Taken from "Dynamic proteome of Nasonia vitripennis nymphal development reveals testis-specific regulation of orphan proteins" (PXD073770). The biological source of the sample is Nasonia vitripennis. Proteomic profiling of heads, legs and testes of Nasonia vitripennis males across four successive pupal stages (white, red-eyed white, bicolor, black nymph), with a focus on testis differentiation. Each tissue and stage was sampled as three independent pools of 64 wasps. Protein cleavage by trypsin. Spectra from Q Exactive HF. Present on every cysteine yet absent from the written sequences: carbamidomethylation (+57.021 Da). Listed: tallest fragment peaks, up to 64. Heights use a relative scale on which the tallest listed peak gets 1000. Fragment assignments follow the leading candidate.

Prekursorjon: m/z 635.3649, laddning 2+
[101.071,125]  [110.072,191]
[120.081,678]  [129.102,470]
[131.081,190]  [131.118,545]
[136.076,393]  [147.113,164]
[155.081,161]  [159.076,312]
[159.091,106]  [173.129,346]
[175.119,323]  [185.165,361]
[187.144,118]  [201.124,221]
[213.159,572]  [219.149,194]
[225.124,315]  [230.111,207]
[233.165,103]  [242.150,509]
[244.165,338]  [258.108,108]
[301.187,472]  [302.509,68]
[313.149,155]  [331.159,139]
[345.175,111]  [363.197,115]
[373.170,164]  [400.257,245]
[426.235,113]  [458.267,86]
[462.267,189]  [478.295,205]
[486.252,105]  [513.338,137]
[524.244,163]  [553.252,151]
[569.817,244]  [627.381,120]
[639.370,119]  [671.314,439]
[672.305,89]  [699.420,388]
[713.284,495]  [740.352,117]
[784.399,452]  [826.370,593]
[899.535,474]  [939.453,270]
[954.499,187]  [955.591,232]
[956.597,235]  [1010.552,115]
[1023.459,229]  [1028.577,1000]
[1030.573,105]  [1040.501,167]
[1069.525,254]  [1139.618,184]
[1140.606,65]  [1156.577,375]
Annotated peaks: imm. Q (101.071), y1-H2O (129.102), y1 (147.113), imm. W (159.091), b2-NH3 (225.124), b2 (242.150), y2 (244.165), y3 (301.187), y4 (400.257), y5 (513.338), y10-H2O(2+) (569.817), y6 (699.420), y8 (899.535), y9 (1028.577), y10-NH3 (1139.618)
Ranked matches:
- IQESIWLVGPK (99%)
Mods: none
Chemical formula: C60H96N14O16
Error: +1.9 ppm
Intensity explained: 31%
Backbone bonds with an ion: 8 of 10
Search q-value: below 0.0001
Source protein: Acyl-CoA dehydrogenase family member 9, mitochondrial (A0A7M7QD09)
Residues: 412-422
Residues the ladder does not order: I1-Q2, S4-I5